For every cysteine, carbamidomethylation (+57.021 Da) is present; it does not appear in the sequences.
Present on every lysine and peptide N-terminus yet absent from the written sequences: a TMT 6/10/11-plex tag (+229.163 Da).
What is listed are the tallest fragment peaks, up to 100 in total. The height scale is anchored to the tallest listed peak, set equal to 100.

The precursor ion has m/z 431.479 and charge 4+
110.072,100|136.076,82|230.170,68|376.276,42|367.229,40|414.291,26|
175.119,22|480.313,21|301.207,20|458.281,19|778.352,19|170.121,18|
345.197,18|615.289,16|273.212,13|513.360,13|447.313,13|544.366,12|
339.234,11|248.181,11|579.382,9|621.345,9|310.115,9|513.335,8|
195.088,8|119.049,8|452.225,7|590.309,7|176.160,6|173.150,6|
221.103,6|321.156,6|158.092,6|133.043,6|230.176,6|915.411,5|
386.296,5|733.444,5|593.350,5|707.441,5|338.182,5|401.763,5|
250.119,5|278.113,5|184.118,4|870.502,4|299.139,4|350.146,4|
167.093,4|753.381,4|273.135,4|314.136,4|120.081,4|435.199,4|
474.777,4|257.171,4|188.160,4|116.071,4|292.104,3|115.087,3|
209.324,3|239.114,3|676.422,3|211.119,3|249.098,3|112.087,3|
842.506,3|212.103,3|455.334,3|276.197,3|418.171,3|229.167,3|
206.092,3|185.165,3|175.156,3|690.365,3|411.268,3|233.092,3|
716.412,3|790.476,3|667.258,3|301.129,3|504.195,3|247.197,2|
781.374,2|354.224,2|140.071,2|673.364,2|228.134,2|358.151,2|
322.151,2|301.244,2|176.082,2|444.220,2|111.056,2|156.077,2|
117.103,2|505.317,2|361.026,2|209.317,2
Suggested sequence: HLVQTHYYNYR
Probability correct: 0.99
Alternatives: none
Calculated monoisotopic mass: 1721.8841 Da
Intensity explained: 52%
Bonds covered: 10 of 10
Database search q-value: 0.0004
Explained peaks: 110.072 [imm. H] | 112.087 [imm. R-NH3] | 136.076 [imm. Y] | 158.092 [y1-NH3] | 175.119 [y1] | 184.118 [b1++] | 211.119 [internal TH-CO] | 221.103 [internal TH-H2O] | 228.134 [internal VQ] | 230.170 [whole tag] | 239.114 [internal TH] | 250.119 [internal YN-CO] | 273.135 [internal HY-CO] | 278.113 [internal YN] | 301.129 [internal HY] | 321.156 [y2-NH3] | 338.182 [y2] | 339.234 [a1] | 354.224 [b4++] | 367.229 [b1] | 435.199 [y3-NH3] | 452.225 [y3] | 480.313 [b2] | 579.382 [b3] | 615.289 [y4] | 707.441 [b4] | 778.352 [y5] | 790.476 [b5-H2O] | 915.411 [y6]

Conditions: Organism(s): Homo sapiens. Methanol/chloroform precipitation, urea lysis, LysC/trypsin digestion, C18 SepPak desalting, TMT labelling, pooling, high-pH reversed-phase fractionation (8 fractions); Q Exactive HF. Experimental condition: run type: fraction series; material: cells; fraction: 4. Digestion enzyme: trypsin. Measured on Q Exactive HF (HCD).